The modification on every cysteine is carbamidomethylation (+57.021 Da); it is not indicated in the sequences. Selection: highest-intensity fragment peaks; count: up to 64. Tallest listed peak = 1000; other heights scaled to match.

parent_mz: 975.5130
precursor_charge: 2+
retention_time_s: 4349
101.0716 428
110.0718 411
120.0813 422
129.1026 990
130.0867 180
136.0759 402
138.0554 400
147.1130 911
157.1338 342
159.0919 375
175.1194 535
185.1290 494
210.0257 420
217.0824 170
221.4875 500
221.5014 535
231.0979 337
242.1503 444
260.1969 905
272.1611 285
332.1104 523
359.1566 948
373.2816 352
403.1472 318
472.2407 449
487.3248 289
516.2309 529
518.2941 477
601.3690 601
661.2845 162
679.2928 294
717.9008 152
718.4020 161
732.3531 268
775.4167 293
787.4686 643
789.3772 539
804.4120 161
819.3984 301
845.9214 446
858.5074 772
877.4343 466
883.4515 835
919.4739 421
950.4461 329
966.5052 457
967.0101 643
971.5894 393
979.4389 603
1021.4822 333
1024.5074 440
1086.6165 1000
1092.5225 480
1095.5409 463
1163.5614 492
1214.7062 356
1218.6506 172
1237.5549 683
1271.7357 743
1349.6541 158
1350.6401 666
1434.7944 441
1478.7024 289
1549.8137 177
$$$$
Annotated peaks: 147.1130 is y1 +K | 260.1969 is y2 +L | 373.2816 is y3 +L | 487.3248 is y4 +N | 601.3690 is y5 +N | 787.4686 is y7 +SV | 858.5074 is y8 +A | 971.5894 is y9 +L | 1086.6165 is y10 +D | 1214.7062 is y11 +K | 1271.7357 is y12 +G | 1434.7944 is y13 +Y | 717.9008 is y13²⁺ | 1549.8137 is y14 +D | 775.4167 is y14²⁺ | 883.4515 is y16²⁺ +SE | 185.1290 is b2 +LA | 272.1611 is b3 +S | 516.2309 is b5 +ED | 679.2928 is b6 +Y | 979.4389 is b9 +GKD | 1092.5225 is b10 +L | 1163.5614 is b11 +A | 1349.6541 is b13 +SV | 732.3531 is b14²⁺ +N | 789.3772 is b15²⁺ +N | 845.9214 is b16²⁺ +L | 129.1026 is y1-H2O | 130.0867 is y1-NH3 | 661.2845 is b6-H2O | 157.1338 is a2 | 966.5052 is prec-H2O²⁺ | 967.0101 is prec-NH3²⁺ | 217.0824 is internal-SE | 332.1104 is internal-SED | 403.1472 is internal-ASED | 136.0759 is imm Y | 718.4020 is y13²⁺+i
Proposed peptide: LASEDYGKDLASVNNLLK
ID confidence: 0.99
Mods: none
Chemical formula: C85H140N22O30
Share of listed intensity explained: 61%
Taxon: Homo sapiens
Observed mass: 1949.011 Da
Order not shown by the fragments: L1-A2, S12-V13

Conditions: The sample analysed here came from Homo sapiens. Conditions of this sample: material: kidney tissue; method: LC-MS/MS, Q Exactive HF. The fragmentation method was HCD.